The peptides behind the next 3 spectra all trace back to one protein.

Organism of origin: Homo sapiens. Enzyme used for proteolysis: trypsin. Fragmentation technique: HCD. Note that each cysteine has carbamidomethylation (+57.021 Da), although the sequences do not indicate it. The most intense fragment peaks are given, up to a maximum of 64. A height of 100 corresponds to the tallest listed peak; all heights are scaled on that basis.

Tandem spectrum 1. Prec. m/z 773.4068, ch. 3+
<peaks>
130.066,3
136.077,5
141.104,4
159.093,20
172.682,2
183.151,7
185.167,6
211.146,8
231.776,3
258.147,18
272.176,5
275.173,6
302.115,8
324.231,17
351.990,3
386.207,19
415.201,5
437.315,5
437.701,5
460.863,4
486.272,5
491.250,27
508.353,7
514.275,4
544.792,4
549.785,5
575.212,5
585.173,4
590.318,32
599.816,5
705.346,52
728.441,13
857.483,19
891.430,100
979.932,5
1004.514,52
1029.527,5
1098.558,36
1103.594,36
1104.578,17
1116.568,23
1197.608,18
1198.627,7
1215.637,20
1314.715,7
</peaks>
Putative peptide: PLLLAGYEDGSVVLWDVSEQK
Match confidence: 99%
Explained peaks: 136.077 [imm Y], 159.093 [imm W], 183.151 [a2], 211.146 [b2], 258.147 [y2-NH3], 275.173 [y2], 302.115 [int WD], 324.231 [b3], 386.207 [y3-H2O], 415.201 [int LWD], 437.315 [b4], 437.701 [y7-NH3^2+], 491.250 [y4], 508.353 [b5], 590.318 [y5], 705.346 [y6], 728.441 [b7], 857.483 [b8], 891.430 [y7], 1004.514 [y8], 1029.527 [b10], 1098.558 [b11-H2O], 1103.594 [y9], 1116.568 [b11], 1215.637 [b12], 1314.715 [b13]

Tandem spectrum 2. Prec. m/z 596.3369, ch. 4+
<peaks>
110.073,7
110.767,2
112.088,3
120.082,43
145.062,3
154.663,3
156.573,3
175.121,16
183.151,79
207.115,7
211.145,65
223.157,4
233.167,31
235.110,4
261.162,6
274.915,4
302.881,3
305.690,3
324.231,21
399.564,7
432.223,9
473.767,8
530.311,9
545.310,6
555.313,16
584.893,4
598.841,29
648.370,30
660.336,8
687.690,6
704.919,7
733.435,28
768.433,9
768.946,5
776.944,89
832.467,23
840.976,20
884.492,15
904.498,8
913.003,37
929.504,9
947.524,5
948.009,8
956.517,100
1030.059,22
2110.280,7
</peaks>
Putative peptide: PLLFSGSQSGLVHIWSLQTRR
Match confidence: 99%
Explained peaks: 110.073 [imm H], 112.088 [imm R-NH3], 120.082 [imm F], 145.062 [int SG], 175.121 [y1], 183.151 [a2], 207.115 [int FS-CO], 211.145 [b2], 233.167 [int LF-CO], 235.110 [int FS], 261.162 [int LF], 324.231 [b3], 399.564 [y9^3+], 473.767 [y7^2+], 530.311 [y8^2+], 598.841 [y9^2+], 648.370 [y10^2+], 704.919 [y11^2+], 733.435 [y12^2+], 768.433 [y13-NH3^2+], 776.944 [y13^2+], 832.467 [y14-NH3^2+], 840.976 [y14^2+], 884.492 [y15^2+], 904.498 [y16-NH3^2+], 913.003 [y16^2+], 929.504 [y7-NH3], 948.009 [y17-NH3^2+], 956.517 [y17^2+], 1030.059 [y18^2+]

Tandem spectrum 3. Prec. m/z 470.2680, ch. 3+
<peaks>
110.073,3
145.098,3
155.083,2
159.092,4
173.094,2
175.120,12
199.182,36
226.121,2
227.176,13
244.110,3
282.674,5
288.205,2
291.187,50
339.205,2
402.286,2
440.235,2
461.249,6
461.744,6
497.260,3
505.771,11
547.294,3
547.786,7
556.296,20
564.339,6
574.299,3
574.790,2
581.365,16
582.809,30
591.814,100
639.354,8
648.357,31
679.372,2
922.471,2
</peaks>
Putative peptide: ILATAGWDHRIR
Match confidence: 99%
Explained peaks: 110.073 [imm H], 145.098 [int AT-CO], 155.083 [int AT-H2O], 159.092 [imm W], 173.094 [int AT], 175.120 [y1], 199.182 [a2], 227.176 [b2], 244.110 [int GW], 282.674 [y4-NH3^2+], 288.205 [y2], 291.187 [y4^2+], 461.249 [y7-H2O^2+], 497.260 [y8-NH3^2+], 505.771 [y8^2+], 547.294 [y9-H2O^2+], 547.786 [y9-NH3^2+], 556.296 [y9^2+], 564.339 [y4-NH3], 581.365 [y4], 582.809 [y10-H2O^2+], 591.814 [y10^2+], 639.354 [y11-H2O^2+], 648.357 [y11^2+], 679.372 [y5-NH3], 922.471 [y7-NH3]

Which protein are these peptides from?
Guanine nucleotide-binding protein subunit beta-like protein 1 (GNB1L, Q9BYB4).

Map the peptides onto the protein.
PLLFSGSQSGLVHIWSLQTRR (38-58), PLLLAGYEDGSVVLWDVSEQK (179-199), ILATAGWDHRIR (267-278).

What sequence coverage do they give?
54 of the 327 residues, or 17%.